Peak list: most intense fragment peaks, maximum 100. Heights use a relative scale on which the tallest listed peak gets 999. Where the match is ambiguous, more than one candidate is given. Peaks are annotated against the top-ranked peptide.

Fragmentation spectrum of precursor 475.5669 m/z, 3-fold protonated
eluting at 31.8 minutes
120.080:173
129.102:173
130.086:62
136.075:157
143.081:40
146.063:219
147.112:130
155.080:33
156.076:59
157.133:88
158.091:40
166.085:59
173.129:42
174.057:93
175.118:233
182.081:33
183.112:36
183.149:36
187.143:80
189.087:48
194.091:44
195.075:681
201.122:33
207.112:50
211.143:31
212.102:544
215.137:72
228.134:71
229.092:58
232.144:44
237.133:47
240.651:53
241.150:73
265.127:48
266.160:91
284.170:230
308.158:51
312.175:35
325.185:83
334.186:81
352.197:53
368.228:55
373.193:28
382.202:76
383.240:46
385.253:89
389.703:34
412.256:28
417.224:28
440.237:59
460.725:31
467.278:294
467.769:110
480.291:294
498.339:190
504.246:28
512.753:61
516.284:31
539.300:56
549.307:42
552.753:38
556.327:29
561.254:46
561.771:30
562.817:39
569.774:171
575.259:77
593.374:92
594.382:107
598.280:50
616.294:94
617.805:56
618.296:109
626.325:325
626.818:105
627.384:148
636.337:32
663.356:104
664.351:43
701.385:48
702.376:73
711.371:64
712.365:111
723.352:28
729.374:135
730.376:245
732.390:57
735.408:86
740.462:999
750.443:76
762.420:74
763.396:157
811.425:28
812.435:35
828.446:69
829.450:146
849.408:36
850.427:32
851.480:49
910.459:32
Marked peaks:
120.080: Imm-F
146.063: a_1
158.091: y_1-NH3
174.057: b_1
175.118: y_1
312.175: y_2
373.193: a_3
382.202: y_6++
440.237: y_3
504.246: y_8-NH3++
512.753: y_8++
539.300: y_4
561.254: y_9-NH3++
569.774: y_9++
617.805: y_10-NH3++
626.325: y_5
763.396: y_6
910.459: y_7
Sequence: [Acetyl]-MLNNFHSVQHR
How sure: almost certain
PTMs: acetylation on the N-terminus | Theoretical neutral mass: 1423.6779 Da | Precursor mass error: +0.7 ppm | Backbone bonds with an ion: 10 of 10 | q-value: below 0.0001 | Organism: Caenorhabditis elegans | Observed mass: 1423.679 Da

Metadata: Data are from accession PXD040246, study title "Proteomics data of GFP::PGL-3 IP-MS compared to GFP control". The sample was sourced from Caenorhabditis elegans. Immunoprecipitation-mass spectrometry was used to identify protein components of PGL granules in heat-stressed Caenorhabditis elegans embryos. GFP::PGL-3 was pulled down with GFP-Trap beads from extracts of embryos grown at 26 °C and compared with a GFP-only control pull-down. The sample: material: embryos; treatment: heat stress (26 °C); extract: GFP-Trap immunoprecipitation. Proteins were cut into peptides with trypsin. Instrument: Orbitrap Exploris 480; fragmentation: HCD.